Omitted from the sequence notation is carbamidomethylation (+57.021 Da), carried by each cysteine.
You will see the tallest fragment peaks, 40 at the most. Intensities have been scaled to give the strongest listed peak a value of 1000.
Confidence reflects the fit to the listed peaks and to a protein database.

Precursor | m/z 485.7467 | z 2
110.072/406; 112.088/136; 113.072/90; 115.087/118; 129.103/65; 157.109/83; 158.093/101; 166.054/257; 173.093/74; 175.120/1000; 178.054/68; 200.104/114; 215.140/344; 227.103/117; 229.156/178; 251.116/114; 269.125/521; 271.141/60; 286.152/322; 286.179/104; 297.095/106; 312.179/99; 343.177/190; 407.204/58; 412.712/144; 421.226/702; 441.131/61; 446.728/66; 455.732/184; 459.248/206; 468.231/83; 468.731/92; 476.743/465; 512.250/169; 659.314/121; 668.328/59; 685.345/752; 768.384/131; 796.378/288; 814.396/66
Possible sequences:
- ERPEFHR (confident, 99%)
Chemical formula: C42H63N15O12
Calculated mass: 969.4781 Da
Precursor error: +0.8 ppm
Matched intensity: 72%
Observed mass: 969.479 Da
Order not shown by the fragments: P3-E4
Peak assignments:
110.072/406 Imm-H; 112.088/136 Imm-R-NH3; 113.072/90 ?; 115.087/118 ?; 129.103/65 ?; 157.109/83 y1-H2O; 158.093/101 y1-NH3; 166.054/257 ?; 173.093/74 ?; 175.120/1000 y1; 178.054/68 ?; 200.104/114 ?; 215.140/344 ?; 227.103/117 internal PE; 229.156/178 ?; 251.116/114 ?; 269.125/521 b2-NH3; 271.141/60 ?; 286.152/322 b2; 286.179/104 ?; 297.095/106 ?; 312.179/99 y2; 343.177/190 y5²⁺; 407.204/58 ?; 412.712/144 y6-NH3²⁺; 421.226/702 y6²⁺; 441.131/61 ?; 446.728/66 ?; 455.732/184 ?; 459.248/206 y3; 468.231/83 ?; 468.731/92 ?; 476.743/465 prec-H2O²⁺; 512.250/169 b4; 659.314/121 b5; 668.328/59 ?; 685.345/752 y5; 768.384/131 a6; 796.378/288 b6; 814.396/66 ?

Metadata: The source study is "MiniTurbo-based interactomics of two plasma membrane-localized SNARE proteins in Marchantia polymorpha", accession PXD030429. This sample is of Marchantia polymorpha origin. The proteins underwent trypsin digestion. The instrument in this experiment was Q Exactive; ions were fragmented by HCD.